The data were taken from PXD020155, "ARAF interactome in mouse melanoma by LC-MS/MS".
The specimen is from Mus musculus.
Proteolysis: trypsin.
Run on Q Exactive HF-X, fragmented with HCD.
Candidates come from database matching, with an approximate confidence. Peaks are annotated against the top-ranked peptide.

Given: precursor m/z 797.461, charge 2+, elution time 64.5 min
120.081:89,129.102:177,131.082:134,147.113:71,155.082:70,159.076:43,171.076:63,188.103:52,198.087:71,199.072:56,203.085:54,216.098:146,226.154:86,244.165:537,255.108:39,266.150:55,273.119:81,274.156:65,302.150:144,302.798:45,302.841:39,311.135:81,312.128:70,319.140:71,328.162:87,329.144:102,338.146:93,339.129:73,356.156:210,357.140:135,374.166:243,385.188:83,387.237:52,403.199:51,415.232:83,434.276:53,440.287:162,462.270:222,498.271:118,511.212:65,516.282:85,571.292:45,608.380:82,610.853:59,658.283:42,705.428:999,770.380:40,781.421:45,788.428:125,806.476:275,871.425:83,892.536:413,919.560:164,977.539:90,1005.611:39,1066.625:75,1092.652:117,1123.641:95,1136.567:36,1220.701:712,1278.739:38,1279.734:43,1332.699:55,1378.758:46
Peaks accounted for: 147.11 (y1), 892.54 (y8), 1005.61 (y9), 1092.65 (y10), 203.09 (b2), 403.20 (b4), 129.10 (y1-H2O), 385.19 (b4-H2O), 571.29 (b6-H2O), 781.42 (b8-H2O)
Best candidate: MAISVSLPPLRQPGK
How sure: very likely, 85%
Alternatives: other - long shot, 15%
Mods: none | Formula: C71H124N20O19S | Calculated monoisotopic mass: 1592.9072 Da | Cleavages seen: 6 of 14 | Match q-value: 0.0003 | From protein: A-kinase anchoring protein 17A (Akap17a, A0AAA9WW07) | Protein positions: 30-44 | Taxon: Mus musculus | Observed mass: 1592.907 Da | Order not shown by the fragments: M1-A2, I3-S4, P8-G14
Probable second peptide in the scan: QSGTPGFLTPPAPVPK (2+, m/z 797.44): 216.10 (b2), 244.17 (y2), 273.12 (b3), 374.17 (b4), 440.29 (y4), 608.38 (y6), 705.43 (y7), 806.48 (y8), 919.56 (y9), 1066.63 (y10), 1220.70 (y12)